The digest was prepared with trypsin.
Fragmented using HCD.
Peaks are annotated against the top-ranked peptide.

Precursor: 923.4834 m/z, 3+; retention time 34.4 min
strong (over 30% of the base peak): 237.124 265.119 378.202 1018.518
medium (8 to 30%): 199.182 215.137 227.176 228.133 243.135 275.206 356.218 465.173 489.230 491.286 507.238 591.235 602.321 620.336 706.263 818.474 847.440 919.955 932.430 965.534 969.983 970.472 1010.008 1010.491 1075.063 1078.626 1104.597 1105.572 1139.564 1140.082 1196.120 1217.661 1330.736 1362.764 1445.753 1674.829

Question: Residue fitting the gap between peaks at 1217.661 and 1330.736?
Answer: gap=113.075; residue=leucine or isoleucine (L/I); residue mass=113.084

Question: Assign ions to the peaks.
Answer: 275.206: y2 +KK, 847.440: y7, 1104.597: y9 +KE, 1217.661: y10 +I, 1330.736: y11 +I, 1674.829: y14 +NDD, 969.983: y16 2+ +TY, 1075.063: y18 2+ +LP, 1139.564: y19 2+ +E, 1196.120: y20 2+ +L, 265.119: b2 +TY, 378.202: b3 +I, 491.286: b4 +L, 620.336: b5 +E, 1018.518: b17 2+, 602.321: b5-H2O, 1010.008: b17-NH3 2+, 237.124: a2, 199.182: internal-IL-CO, 215.137: internal-LE-CO, 227.176: internal-IL, 243.135: internal-LE, 356.218: internal-ILE, 706.263: internal-PTYNDD

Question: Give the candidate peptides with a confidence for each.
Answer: TYILELPTYNDDIIKENETDLKK
ID confidence: high, 99%
Competing matches: none close

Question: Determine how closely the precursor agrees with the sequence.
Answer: The m/z calculates to 923.4795, so the error is +4.2 ppm.

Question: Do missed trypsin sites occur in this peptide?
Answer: No cut occurred after K15 and K22, so the count is 2.